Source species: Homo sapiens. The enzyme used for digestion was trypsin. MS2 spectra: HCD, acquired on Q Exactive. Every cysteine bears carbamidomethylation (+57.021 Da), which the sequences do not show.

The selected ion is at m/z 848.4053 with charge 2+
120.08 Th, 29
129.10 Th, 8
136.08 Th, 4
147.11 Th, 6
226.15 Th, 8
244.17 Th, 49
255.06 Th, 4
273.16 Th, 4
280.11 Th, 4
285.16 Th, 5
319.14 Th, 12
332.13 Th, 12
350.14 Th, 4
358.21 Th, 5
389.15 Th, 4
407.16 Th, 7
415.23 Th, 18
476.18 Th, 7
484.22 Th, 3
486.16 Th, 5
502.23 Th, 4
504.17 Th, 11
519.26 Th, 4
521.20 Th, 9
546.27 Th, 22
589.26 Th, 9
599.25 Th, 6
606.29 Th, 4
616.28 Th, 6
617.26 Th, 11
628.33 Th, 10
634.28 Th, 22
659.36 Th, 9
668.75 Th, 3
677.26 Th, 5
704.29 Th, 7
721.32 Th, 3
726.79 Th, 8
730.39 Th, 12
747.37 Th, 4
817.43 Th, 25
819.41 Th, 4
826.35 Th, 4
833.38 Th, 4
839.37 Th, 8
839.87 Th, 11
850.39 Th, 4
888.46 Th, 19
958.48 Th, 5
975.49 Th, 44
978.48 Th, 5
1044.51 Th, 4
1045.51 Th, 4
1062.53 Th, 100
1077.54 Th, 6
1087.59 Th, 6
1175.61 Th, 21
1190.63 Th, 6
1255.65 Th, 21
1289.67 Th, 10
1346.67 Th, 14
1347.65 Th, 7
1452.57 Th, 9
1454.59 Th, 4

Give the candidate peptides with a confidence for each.
DSFGNLSSASAIMGNPK
Estimated confidence: confident
Other contenders: none

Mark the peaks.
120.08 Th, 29 imm(F)
129.10 Th, 8 y1-H2O
136.08 Th, 4 unassigned
147.11 Th, 6 y1
226.15 Th, 8 y2-H2O
244.17 Th, 49 y2
255.06 Th, 4 unassigned
273.16 Th, 4 unassigned
280.11 Th, 4 unassigned
285.16 Th, 5 GNL internal
319.14 Th, 12 FGN internal
332.13 Th, 12 b3-H2O
350.14 Th, 4 b3
358.21 Th, 5 y3
389.15 Th, 4 b4-H2O
407.16 Th, 7 b4
415.23 Th, 18 y4
476.18 Th, 7 unassigned
484.22 Th, 3 unassigned
486.16 Th, 5 unassigned
502.23 Th, 4 unassigned
504.17 Th, 11 b5-NH3
519.26 Th, 4 unassigned
521.20 Th, 9 b5
546.27 Th, 22 y5
589.26 Th, 9 unassigned
599.25 Th, 6 unassigned
606.29 Th, 4 a6
616.28 Th, 6 b6-H2O
617.26 Th, 11 b6-NH3
628.33 Th, 10 unassigned
634.28 Th, 22 b6
659.36 Th, 9 y6
668.75 Th, 3 unassigned
677.26 Th, 5 unassigned
704.29 Th, 7 b7-NH3
721.32 Th, 3 b7
726.79 Th, 8 unassigned
730.39 Th, 12 y7
747.37 Th, 4 y15++
817.43 Th, 25 y8
819.41 Th, 4 unassigned
826.35 Th, 4 unassigned
833.38 Th, 4 unassigned
839.37 Th, 8 unassigned
839.87 Th, 11 unassigned
850.39 Th, 4 unassigned
888.46 Th, 19 y9
958.48 Th, 5 unassigned
975.49 Th, 44 y10
978.48 Th, 5 unassigned
1044.51 Th, 4 y11-H2O
1045.51 Th, 4 y11-NH3
1062.53 Th, 100 y11
1077.54 Th, 6 unassigned
1087.59 Th, 6 unassigned
1175.61 Th, 21 y12
1190.63 Th, 6 unassigned
1255.65 Th, 21 unassigned
1289.67 Th, 10 y13
1346.67 Th, 14 y14
1347.65 Th, 7 unassigned
1452.57 Th, 9 unassigned
1454.59 Th, 4 unassigned

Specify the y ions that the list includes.
y1, y2, y3, y4, y5, y6, y7, y8, y9, y10, y11, y12, y13, y14 and y15.

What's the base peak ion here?
You are looking at y11 at m/z 1062.53, which corresponds to the last 11 residues (SSASAIMGNPK), charge 1+.